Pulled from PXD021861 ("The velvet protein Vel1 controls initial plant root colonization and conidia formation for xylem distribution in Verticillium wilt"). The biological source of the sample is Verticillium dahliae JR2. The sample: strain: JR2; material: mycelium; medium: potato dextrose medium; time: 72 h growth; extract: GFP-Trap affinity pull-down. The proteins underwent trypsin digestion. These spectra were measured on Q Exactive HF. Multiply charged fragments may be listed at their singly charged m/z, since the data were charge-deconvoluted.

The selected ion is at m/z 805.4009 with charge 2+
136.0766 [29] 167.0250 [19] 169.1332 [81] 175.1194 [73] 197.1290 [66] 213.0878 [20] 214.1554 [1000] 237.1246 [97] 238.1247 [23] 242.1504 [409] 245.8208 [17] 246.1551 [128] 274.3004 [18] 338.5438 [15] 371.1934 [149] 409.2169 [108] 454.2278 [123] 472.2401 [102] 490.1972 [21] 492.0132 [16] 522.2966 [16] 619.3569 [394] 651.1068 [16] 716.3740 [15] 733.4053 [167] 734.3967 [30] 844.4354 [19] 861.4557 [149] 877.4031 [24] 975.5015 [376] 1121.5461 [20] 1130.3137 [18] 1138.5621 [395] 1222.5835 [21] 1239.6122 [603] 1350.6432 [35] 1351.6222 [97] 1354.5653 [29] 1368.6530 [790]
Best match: (cam)-ALETYNQNPLYAR
Assignment confidence: 0.65
Other possibilities: other (0.35)
Ion assignments:
* 175.1194 = y1
* 246.1551 = y2
* 409.2169 = y3
* 522.2966 = y4
* 619.3569 = y5
* 733.4053 = y6
* 861.4557 = y7
* 975.5015 = y8
* 1138.5621 = y9
* 1239.6122 = y10
* 1368.6530 = y11
* 242.1504 = b2
* 371.1934 = b3
* 472.2401 = b4
* 877.4031 = b7
* 716.3740 = y6-NH3
* 844.4354 = y7-NH3
* 1121.5461 = y9-NH3
* 1222.5835 = y10-NH3
* 1350.6432 = y11-H2O
* 1351.6222 = y11-NH3
* 454.2278 = b4-H2O
* 214.1554 = a2
* 136.0766 = imm Y